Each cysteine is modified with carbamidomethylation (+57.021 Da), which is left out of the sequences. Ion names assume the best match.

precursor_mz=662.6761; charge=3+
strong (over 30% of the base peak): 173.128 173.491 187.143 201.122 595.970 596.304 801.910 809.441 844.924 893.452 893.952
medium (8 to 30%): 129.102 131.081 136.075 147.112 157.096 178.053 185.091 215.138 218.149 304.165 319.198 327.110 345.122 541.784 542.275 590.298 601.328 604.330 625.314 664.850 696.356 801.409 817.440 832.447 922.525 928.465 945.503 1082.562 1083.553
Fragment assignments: 147.112 is y1 +K | 218.149 is y2 +A | 319.198 is y3 +T | 604.330 is y6 +GEV | 817.440 is y8 +NV | 945.503 is y9 +Q | 1082.562 is y10 +H | 541.784 is y10²⁺ | 664.850 is y12²⁺ +FV | 801.409 is y14²⁺ +CL | 844.924 is y15²⁺ +S | 893.452 is y16²⁺ +P | 595.970 is y16³⁺ | 201.122 is b2 +IS | 129.102 is y1-H2O | 928.465 is y9-NH3 | 173.128 is a2 | 327.110 is int PSC-H2O | 345.122 is int PSC | 596.304 is y16³⁺+i | 801.910 is y14²⁺+i | 893.952 is y16²⁺+i
Match: ISPSCLFVHQNVGEVTAK
Confidence: firm
Calculated mass: 1985.0040 Da; Mass error: +1.2 ppm; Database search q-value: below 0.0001; Taxon: Mus musculus; Precursor neutral mass: 1985.006 Da

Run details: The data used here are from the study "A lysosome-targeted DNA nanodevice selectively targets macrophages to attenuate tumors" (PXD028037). The sample is from Mus musculus. Proteins were subjected to digestion with trypsin. Fragmentation: HCD; instrument: Orbitrap Fusion Lumos.